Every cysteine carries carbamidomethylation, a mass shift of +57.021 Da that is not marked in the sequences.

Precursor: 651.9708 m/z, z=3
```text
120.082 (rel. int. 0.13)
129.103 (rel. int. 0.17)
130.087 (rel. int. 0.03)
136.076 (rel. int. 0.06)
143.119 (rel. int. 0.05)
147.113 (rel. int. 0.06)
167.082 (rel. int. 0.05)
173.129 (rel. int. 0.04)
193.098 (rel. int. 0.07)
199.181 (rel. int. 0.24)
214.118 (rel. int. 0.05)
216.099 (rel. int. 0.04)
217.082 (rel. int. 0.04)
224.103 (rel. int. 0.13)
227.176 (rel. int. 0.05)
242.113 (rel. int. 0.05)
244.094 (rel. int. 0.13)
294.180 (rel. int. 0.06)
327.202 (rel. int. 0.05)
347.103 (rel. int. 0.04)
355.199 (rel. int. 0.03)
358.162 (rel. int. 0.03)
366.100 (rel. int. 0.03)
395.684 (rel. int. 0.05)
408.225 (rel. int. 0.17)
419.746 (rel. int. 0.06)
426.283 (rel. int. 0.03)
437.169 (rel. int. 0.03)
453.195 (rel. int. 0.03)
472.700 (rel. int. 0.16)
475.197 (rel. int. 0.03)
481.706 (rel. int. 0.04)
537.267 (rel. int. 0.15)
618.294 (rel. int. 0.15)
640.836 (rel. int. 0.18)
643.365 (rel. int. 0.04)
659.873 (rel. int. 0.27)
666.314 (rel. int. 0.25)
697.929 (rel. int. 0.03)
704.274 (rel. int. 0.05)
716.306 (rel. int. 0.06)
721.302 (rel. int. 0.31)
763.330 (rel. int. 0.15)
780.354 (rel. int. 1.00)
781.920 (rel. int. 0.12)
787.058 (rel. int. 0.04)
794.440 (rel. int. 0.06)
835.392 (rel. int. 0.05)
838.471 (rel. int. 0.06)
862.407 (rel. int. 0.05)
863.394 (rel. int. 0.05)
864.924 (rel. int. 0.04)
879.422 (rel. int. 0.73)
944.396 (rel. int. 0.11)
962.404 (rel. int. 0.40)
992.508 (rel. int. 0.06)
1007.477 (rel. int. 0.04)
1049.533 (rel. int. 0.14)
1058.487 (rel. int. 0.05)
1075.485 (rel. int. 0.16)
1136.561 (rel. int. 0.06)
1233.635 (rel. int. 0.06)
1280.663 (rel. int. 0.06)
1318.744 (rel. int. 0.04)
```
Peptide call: [+42.0106]-FKNECPSGIVNEENFK (0.99)
Elemental formula: C85H128N22O29S; Theoretical neutral mass: 1952.8938 Da; Precursor mass error: -1.7 ppm; Bond coverage: 11 of 15; Organism: Homo sapiens; Residues whose order the peaks leave open: F1-C5
Matched peaks:
```text
120.082 (rel. int. 0.13) [imm F]
129.103 (rel. int. 0.17) [y1-H2O]
130.087 (rel. int. 0.03) [y1-NH3]
136.076 (rel. int. 0.06) [?]
143.119 (rel. int. 0.05) [?]
147.113 (rel. int. 0.06) [y1]
167.082 (rel. int. 0.05) [?]
173.129 (rel. int. 0.04) [?]
193.098 (rel. int. 0.07) [?]
199.181 (rel. int. 0.24) [?]
214.118 (rel. int. 0.05) [internal-VN]
216.099 (rel. int. 0.04) [internal-NE-CO]
217.082 (rel. int. 0.04) [?]
224.103 (rel. int. 0.13) [internal-PSG-H2O]
227.176 (rel. int. 0.05) [?]
242.113 (rel. int. 0.05) [internal-PSG]
244.094 (rel. int. 0.13) [internal-NE]
294.180 (rel. int. 0.06) [y2]
327.202 (rel. int. 0.05) [internal-IVN]
347.103 (rel. int. 0.04) [?]
355.199 (rel. int. 0.03) [internal-PSGI]
358.162 (rel. int. 0.03) [?]
366.100 (rel. int. 0.03) [?]
395.684 (rel. int. 0.05) [?]
408.225 (rel. int. 0.17) [y3]
419.746 (rel. int. 0.06) [?]
426.283 (rel. int. 0.03) [?]
437.169 (rel. int. 0.03) [?]
453.195 (rel. int. 0.03) [b7²⁺]
472.700 (rel. int. 0.16) [b8-H2O²⁺]
475.197 (rel. int. 0.03) [?]
481.706 (rel. int. 0.04) [b8²⁺]
537.267 (rel. int. 0.15) [y4]
618.294 (rel. int. 0.15) [?]
640.836 (rel. int. 0.18) [?]
643.365 (rel. int. 0.04) [?]
659.873 (rel. int. 0.27) [?]
666.314 (rel. int. 0.25) [y5]
697.929 (rel. int. 0.03) [?]
704.274 (rel. int. 0.05) [b5-NH3]
716.306 (rel. int. 0.06) [?]
721.302 (rel. int. 0.31) [b5]
763.330 (rel. int. 0.15) [y6-NH3]
780.354 (rel. int. 1.00) [y6]
781.920 (rel. int. 0.12) [?]
787.058 (rel. int. 0.04) [?]
794.440 (rel. int. 0.06) [?]
835.392 (rel. int. 0.05) [?]
838.471 (rel. int. 0.06) [?]
862.407 (rel. int. 0.05) [y7-NH3]
863.394 (rel. int. 0.05) [?]
864.924 (rel. int. 0.04) [?]
879.422 (rel. int. 0.73) [y7]
944.396 (rel. int. 0.11) [b8-H2O]
962.404 (rel. int. 0.40) [b8]
992.508 (rel. int. 0.06) [y8]
1007.477 (rel. int. 0.04) [?]
1049.533 (rel. int. 0.14) [y9]
1058.487 (rel. int. 0.05) [?]
1075.485 (rel. int. 0.16) [b9]
1136.561 (rel. int. 0.06) [y10]
1233.635 (rel. int. 0.06) [?]
1280.663 (rel. int. 0.06) [?]
1318.744 (rel. int. 0.04) [?]
```

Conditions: Species of origin: Homo sapiens. Peptide fragmentation: HCD.